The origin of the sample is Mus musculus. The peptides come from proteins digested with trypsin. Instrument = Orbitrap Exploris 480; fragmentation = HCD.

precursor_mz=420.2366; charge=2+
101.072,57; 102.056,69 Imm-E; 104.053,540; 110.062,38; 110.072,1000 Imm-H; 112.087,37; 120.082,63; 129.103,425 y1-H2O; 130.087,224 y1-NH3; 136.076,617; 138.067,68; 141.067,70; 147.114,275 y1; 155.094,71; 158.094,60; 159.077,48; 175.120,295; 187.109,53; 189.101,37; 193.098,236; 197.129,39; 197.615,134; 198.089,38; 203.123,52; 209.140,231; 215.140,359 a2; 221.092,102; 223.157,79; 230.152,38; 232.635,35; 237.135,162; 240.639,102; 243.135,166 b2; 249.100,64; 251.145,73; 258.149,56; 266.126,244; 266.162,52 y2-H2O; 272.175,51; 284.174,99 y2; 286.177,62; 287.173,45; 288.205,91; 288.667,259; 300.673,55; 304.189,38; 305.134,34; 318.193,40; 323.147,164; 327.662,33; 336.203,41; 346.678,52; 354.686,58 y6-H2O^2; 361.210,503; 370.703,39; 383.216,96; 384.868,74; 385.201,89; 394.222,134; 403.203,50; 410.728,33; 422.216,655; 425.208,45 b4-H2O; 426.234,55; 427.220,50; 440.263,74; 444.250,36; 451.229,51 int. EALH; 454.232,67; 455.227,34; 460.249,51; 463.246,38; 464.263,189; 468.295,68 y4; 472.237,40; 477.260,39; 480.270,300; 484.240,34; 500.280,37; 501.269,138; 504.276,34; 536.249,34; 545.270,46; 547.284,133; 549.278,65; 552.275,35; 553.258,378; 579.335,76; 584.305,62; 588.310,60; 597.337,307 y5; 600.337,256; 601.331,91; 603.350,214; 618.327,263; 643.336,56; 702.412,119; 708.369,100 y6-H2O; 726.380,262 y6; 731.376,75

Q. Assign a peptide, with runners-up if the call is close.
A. LEEALHK
Certainty: 0.98
Probably co-isolated: HVVQPGYPAHR (3+), giving y1 175.120, b2 237.135, b3 336.203, y3 383.216, b4 464.263, y4 480.270, y5 643.336